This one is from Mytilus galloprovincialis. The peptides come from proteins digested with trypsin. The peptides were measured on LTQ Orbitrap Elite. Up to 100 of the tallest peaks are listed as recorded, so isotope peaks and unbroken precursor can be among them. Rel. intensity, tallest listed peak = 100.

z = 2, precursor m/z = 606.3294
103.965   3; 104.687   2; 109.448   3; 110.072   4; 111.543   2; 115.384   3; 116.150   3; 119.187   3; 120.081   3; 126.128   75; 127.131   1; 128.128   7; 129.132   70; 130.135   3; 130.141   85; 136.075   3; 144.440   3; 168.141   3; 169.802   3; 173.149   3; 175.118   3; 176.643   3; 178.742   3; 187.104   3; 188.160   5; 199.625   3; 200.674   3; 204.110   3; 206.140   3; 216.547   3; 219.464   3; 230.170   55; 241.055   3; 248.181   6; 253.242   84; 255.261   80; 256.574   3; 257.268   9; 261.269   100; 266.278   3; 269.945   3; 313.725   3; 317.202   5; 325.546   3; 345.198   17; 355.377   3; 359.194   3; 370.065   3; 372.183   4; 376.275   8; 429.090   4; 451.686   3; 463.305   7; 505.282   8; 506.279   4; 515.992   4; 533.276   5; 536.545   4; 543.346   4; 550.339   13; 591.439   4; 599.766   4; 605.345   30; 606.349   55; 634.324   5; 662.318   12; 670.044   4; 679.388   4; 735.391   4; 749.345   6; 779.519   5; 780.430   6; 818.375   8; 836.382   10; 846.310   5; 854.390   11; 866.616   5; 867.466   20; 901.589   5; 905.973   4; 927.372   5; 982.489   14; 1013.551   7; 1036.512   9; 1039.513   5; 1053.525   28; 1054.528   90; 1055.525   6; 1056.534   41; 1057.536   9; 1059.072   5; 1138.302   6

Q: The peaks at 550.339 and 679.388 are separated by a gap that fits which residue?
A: Gap 129.049: glutamate (E), residue mass 129.043.

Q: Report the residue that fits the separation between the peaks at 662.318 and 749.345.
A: With a residue mass of 87.032, serine (S) matches the gap of 87.027.

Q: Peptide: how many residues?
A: Length: 7 residues.

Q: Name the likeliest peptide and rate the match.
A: {"(+229.16)-DSTESSK(+229.16)": 0.99}

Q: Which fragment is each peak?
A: y1+ = 376.28, y2+ = 463.31, y3+ = 550.34, y4+ = 679.39, y5+ = 780.43, y6+ = 867.47, b1+ = 345.20, b3+ = 533.28, b4+ = 662.32, b5+ = 749.35, b6+ = 836.38, b6-H2O+ = 818.38, a1+ = 317.20, a3+ = 505.28, a4+ = 634.32, whole tag = 230.17, reporter ion = 126.13, reporter ion = 127.13, reporter ion = 128.13, reporter ion = 129.13, reporter ion = 130.14, reporter ion = 130.14

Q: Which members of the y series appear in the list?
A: y1, y2, y3, y4, y5 and y6.

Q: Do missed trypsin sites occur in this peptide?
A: None.

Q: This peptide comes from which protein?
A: Prolyl 4-hydroxylase (MGAL_10B047897, A0A8B6BN60), residues 267 to 273 (other genes whose proteins hold it: 1).